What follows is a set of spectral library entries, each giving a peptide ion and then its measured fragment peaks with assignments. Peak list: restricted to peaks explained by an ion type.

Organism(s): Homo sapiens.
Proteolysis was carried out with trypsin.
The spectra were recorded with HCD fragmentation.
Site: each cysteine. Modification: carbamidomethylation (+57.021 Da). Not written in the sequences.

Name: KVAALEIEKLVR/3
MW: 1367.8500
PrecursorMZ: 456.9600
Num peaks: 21
171.112 2 int(VA)
175.119 9 y1
211.144 4 b2-17
228.171 3 b2
242.149 5 int(VAA)
243.133 2 int(LE)
258.185 2 y4^2+
379.250 9 y6^2+
387.269 12 y3
451.280 100 parent-17^3+
483.330 4 b5
500.312 12 y8^2+
515.365 20 y4
535.830 15 y9^2+
571.349 100 y10^2+
595.344 3 b6-17
612.370 14 b6
620.883 91 y11^2+
644.408 16 y5
757.488 14 y6
886.535 12 y7
Chance of being right: 90%

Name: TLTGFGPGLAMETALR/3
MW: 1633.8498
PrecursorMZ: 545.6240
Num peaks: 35
120.081 35 immonium F
127.087 12 int(GP-28)
155.082 9 int(GP)
175.090 13 int(AM-28)
175.119 27 y1
187.144 85 a2
203.085 6 int(AM)
212.103 6 int(GPG)
215.139 37 b2
233.096 5 int(ME-28)
261.090 9 int(ME)
268.167 5 int(PGL)
288.203 9 y2
359.240 16 y3
460.288 71 y4
529.789 18 y10^2+
558.296 6 y11^2+
559.291 13 b6-18
571.320 14 y5-18
577.298 8 b6
589.331 100 y5
702.357 12 y6-18
713.362 29 b8-18
720.371 94 y6
731.372 20 b8
773.395 5 y7-18
791.409 81 y7
826.448 16 b9-18
844.457 5 b9
897.482 14 b10-18
904.493 8 y8
915.496 11 b10
961.513 16 y9
1058.562 11 y10
1115.588 7 y11
Chance of being right: 99%

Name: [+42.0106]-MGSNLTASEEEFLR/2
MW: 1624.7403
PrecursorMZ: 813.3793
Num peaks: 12
175.119 12 y1
318.112 24 b3
414.145 23 b4-18
432.159 50 b4
435.274 13 y3
545.239 88 b5
628.279 16 b6-18
629.269 16 b6-17
822.404 16 y6
909.432 92 y7
980.471 51 y8
1081.516 100 y9
Chance of being right: 99%